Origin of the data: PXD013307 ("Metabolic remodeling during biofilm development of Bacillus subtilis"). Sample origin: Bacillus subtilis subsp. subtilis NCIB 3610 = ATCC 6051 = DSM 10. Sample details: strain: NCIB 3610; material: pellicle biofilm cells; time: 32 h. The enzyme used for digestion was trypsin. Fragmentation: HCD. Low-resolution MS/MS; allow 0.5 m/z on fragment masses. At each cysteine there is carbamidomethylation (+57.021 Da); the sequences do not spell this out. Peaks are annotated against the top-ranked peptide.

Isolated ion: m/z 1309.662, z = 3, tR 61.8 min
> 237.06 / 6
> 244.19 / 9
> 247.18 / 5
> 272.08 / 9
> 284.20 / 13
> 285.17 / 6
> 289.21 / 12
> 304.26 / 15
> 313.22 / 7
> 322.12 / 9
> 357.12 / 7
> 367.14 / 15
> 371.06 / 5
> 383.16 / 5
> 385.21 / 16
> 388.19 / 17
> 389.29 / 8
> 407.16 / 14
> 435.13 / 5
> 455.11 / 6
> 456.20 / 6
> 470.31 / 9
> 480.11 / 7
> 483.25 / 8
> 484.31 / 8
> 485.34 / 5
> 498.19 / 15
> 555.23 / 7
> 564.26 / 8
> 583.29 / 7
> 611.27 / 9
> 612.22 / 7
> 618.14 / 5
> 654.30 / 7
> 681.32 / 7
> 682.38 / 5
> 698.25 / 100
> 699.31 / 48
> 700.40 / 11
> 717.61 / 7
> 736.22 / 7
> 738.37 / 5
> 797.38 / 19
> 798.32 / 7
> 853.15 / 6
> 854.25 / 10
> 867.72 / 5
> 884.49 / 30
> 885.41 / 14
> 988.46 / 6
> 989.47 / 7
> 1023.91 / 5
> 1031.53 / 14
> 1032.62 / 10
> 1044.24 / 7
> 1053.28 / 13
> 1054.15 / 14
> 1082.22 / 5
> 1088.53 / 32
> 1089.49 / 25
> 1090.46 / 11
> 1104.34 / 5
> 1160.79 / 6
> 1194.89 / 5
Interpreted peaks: 698.25: y6 | 699.31: y6 iso1 | 1088.53: y10 | 884.49: y8 | 1089.49: y10 iso1 | 797.38: y7 or b15 2+ | 388.19: y3 | 885.41: y8 iso1 | 407.16: a4 | 1031.53: y9 | 1053.28: y19 2+ or b21 2+ | 289.21: y2 | 1032.62: y9 iso1 | 272.08: y2-NH3 | 470.31: y4-NH3 | 244.19: y4 2+ | 322.12: b3 | 564.26: b5 | 681.32: y6-NH3 | 736.22: b7 | 583.29: y5-H2O | 237.06: a2 | 435.13: b4
Proposed sequence: YTGLEGDVLGIDRFGASAPGETIINEYGFSVPNVVNR [probable]
Elemental formula: C175H268N46O57; Calculated monoisotopic mass: 3925.9486 Da; Share of listed intensity explained: 57%; Cleavages seen: 11 of 36; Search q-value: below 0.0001; Protein's organism: Bacillus subtilis; Measured neutral mass: 3925.964 Da